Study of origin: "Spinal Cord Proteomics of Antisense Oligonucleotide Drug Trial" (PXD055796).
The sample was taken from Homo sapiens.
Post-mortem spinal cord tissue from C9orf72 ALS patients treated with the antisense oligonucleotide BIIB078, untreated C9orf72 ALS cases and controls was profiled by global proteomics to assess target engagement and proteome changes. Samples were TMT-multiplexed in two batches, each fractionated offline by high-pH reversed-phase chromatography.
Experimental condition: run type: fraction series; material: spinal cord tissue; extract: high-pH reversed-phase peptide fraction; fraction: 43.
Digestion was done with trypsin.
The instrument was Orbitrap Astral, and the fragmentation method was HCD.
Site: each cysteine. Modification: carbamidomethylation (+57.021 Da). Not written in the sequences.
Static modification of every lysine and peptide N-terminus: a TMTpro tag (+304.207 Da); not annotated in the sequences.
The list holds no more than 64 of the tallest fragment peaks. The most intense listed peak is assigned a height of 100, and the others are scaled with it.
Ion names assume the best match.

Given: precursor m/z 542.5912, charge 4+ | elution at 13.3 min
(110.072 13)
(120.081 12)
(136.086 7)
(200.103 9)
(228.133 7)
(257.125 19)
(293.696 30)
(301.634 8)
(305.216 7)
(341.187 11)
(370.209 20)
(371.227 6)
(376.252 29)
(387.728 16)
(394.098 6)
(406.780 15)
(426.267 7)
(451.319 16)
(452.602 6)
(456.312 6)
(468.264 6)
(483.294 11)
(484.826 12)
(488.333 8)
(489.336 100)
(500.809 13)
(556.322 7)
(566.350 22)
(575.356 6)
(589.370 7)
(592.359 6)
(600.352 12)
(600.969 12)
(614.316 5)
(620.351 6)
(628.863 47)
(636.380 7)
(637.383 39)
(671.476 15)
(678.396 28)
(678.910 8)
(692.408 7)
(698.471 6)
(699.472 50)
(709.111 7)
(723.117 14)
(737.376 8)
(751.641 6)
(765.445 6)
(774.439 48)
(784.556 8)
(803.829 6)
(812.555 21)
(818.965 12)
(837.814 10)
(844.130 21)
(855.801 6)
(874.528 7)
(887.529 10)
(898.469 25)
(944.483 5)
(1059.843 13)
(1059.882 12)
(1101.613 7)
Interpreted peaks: [(451.32, "y1 +K"), (566.35, "y2 +D"), (637.38, "y3 +A"), (774.44, "y4 +H"), (387.73, "y4++"), (887.53, "y5 +I"), (500.81, "y6++ +L"), (600.35, "y8++ +AQ"), (628.86, "y9++ +G"), (678.40, "y10++ +V"), (452.60, "y10+++"), (376.25, "b1 +A"), (489.34, "b2 +L"), (699.47, "b4 +PL"), (812.56, "b5 +I"), (620.35, "y3-NH3"), (556.32, "y7-NH3++"), (671.48, "a4"), (784.56, "a5"), (723.12, "p+++"), (200.10, "internal AQ"), (228.13, "internal VGA"), (257.13, "internal GAQ"), (370.21, "internal GAQL"), (426.27, "internal AQLI"), (110.07, "Imm-H"), (305.22, "whole tag")]
Hits:
  ALPLIVGAQLIHADK [very strong]
Elemental formula: C88[13C]14H173N21[15N]4O25 | Share of listed intensity explained: 63% | Bonds covered: 12 of 14 | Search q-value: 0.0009 | Source protein: Heterochromatin protein 1-binding protein 3 (HP1BP3, Q5SSJ5) | Organism: Homo sapiens | Order not fixed by the main ion series: P3-L4, A8-Q9